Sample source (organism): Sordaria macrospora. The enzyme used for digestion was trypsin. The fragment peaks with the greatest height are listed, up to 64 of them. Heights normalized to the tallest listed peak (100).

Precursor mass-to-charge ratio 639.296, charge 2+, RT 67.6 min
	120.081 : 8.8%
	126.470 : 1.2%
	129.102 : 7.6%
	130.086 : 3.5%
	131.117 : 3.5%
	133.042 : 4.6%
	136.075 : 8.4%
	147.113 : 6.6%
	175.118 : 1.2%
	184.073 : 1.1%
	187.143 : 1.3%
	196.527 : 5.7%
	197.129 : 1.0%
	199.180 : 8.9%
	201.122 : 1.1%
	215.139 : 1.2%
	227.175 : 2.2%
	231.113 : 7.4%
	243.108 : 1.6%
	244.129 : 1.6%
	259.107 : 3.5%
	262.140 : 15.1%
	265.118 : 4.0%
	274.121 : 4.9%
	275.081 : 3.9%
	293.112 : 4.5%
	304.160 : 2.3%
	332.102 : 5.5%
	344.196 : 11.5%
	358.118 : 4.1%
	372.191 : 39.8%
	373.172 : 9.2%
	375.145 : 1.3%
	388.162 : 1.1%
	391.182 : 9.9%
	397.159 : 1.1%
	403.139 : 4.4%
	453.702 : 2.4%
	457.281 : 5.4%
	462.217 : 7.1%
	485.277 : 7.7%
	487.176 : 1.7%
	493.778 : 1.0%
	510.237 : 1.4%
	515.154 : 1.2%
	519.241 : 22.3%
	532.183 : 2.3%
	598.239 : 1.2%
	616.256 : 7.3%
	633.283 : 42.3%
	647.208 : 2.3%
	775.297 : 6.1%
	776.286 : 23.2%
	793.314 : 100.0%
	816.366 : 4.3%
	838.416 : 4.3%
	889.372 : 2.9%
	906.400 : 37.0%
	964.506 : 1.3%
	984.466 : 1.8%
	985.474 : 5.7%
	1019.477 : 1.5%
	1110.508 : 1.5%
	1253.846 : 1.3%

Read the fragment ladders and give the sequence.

Precursor neutral mass is 1276.577 Da (m/z 639.296, charge state 2+).

The y series goes from the C-terminus, and its starting value is water plus a proton (19.018):
y1 147.113: +128.095 = K
y2 262.140: +115.027 = D
y3 391.182: +129.042 = E
y4 462.217: +71.035 = A
y5 519.241: +57.024 = G
y6 633.283: +114.042 = N
y7 793.314: +160.031 = C(+57.02)
y8 906.400: +113.086 = L/I
y9 1019.477: +113.077 = L/I
Remaining mass between the last y ion and MH+: 258.11 = an unassigned stretch

b series, N-terminal residue first, counted from a proton (1.007):
b2 259.107: +258.100 = perhaps E + E
b3 372.191: +113.084 = L/I
b4 485.277: +113.086 = L/I
b 816.366: +331.089 = an unassigned stretch

These steps get as far as [258.100]LLC(cam)NGAEDK, leaving the gaps open. I and L are not distinguished.

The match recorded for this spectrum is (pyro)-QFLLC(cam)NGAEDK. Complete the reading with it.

(pyro)-QF accounts for the 258.100 gap (calc. 258.100).
Whole peptide: calculated 1276.576 Da, measured 1276.577.

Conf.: 99%
Assignments: 147.113 (y1); 262.140 (y2); 391.182 (y3); 462.217 (y4); 519.241 (y5); 633.283 (y6); 793.314 (y7); 397.159 (y7^2+); 906.400 (y8); 453.702 (y8^2+); 1019.477 (y9); 510.237 (y9^2+); 259.107 (b2); 372.191 (b3); 485.277 (b4); 816.366 (b7); 129.102 (y1-H2O); 130.086 (y1-NH3); 244.129 (y2-H2O); 373.172 (y3-H2O); 616.256 (y6-NH3); 775.297 (y7-H2O); 776.286 (y7-NH3); 889.372 (y8-NH3); 231.113 (a2); 344.196 (a3); 457.281 (a4); 199.180 (internal LL-CO); 227.175 (internal LL); 243.108 (internal NGA); 274.121 (internal LC(cam)); 275.081 (internal C(cam)N); 332.102 (internal C(cam)NG); 388.162 (internal LC(cam)N); 403.139 (internal C(cam)NGA); 120.081 (Imm-F); 133.042 (Imm-C(cam))